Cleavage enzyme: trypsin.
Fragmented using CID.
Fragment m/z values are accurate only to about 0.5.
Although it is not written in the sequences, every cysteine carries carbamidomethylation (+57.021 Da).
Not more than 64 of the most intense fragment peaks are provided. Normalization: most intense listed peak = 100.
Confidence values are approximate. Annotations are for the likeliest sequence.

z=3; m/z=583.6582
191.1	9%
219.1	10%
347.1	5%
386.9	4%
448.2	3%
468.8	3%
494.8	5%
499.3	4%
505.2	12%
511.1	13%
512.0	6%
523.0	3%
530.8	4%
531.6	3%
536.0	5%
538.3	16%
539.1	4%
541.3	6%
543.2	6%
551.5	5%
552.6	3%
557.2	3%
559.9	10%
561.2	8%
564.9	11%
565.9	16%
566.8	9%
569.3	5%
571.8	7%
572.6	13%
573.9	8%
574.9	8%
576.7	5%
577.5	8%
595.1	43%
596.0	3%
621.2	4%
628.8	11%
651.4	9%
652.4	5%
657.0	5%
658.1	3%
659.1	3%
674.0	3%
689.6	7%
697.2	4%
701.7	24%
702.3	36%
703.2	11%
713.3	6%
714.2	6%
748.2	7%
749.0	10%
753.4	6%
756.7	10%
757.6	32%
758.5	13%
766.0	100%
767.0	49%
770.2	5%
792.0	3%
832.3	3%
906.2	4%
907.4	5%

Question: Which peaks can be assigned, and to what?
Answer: y8^2 = 494.8, y9^2 +S = 538.3, y10^2 +L = 595.1, y11^2 +I = 651.4, y13^2 +QT = 766.0, y13^3 = 511.1, b2 +AF = 219.1, b4 +QT = 448.2, b5 +I = 561.2, b10-H2O^2 = 574.9, a2 = 191.1, y12^2 or b12^2 = 701.7

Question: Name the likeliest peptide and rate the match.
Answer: AFQTILSEIYHVISK (prob. 0.99)

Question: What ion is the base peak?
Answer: Peak at m/z 766.0, assigned y13^2: the last 13 residues (QTILSEIYHVISK), charge 2+.